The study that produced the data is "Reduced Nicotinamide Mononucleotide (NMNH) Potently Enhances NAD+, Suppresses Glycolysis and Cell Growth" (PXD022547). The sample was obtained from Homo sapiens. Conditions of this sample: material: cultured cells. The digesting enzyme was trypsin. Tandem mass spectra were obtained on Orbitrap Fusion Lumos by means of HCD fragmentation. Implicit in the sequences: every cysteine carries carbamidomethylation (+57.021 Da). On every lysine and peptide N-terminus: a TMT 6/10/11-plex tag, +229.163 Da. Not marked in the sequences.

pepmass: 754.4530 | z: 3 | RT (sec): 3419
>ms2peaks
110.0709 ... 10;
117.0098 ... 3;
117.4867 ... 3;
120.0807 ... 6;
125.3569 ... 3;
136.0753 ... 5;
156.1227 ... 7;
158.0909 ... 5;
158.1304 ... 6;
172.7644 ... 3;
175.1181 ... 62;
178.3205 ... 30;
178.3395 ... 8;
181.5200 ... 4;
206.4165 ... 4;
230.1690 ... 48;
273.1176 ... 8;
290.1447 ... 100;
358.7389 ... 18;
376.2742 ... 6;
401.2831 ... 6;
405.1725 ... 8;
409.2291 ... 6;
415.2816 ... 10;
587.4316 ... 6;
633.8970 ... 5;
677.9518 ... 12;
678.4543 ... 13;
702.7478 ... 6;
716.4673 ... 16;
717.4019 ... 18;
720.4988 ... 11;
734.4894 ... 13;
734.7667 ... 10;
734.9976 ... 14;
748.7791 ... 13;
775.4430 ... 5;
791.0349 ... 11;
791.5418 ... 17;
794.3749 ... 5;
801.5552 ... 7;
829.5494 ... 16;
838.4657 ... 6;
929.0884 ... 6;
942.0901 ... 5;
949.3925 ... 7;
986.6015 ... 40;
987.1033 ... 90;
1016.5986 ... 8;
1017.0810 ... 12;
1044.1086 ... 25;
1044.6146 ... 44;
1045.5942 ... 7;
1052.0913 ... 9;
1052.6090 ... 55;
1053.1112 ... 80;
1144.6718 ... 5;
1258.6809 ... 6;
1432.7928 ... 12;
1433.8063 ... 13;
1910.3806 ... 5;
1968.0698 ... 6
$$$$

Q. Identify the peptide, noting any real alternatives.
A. {"KEIPAKIIFEDDR": "almost certain"}

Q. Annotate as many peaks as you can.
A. 120.0807 -> imm F, 158.0909 -> y_1-NH3+, 175.1181 -> y_1+, 230.1690 -> tag ion, 273.1176 -> y_2-NH3+, 290.1447 -> y_2+, 358.7389 -> b_2++, 405.1725 -> y_3+, 415.2816 -> b_3++, 587.4316 -> b_1+, 677.9518 -> b_6++, 678.4543 -> b_6++ iso1, 716.4673 -> b_2+, 734.4894 -> b_7++, 734.9976 -> b_7++ iso1, 748.7791 -> precursor-NH3+++, 791.0349 -> b_8++, 791.5418 -> b_8++ iso1, 801.5552 -> a_3+, 829.5494 -> b_3+, 929.0884 -> b_10++, 986.6015 -> b_11++, 987.1033 -> b_11++ iso1, 1044.1086 -> b_12++, 1044.6146 -> b_12++ iso1, 1432.7928 -> y_10+, 1433.8063 -> y_10+ iso1

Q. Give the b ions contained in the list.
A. b1, b2, b3, b6, b7, b8, b10, b11 and b12.

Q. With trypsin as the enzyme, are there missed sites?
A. 2 altogether: after K1 and K6.

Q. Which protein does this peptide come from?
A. Adenosine 5'-monophosphoramidase HINT1 (HINT1, P49773), residues 25 to 37.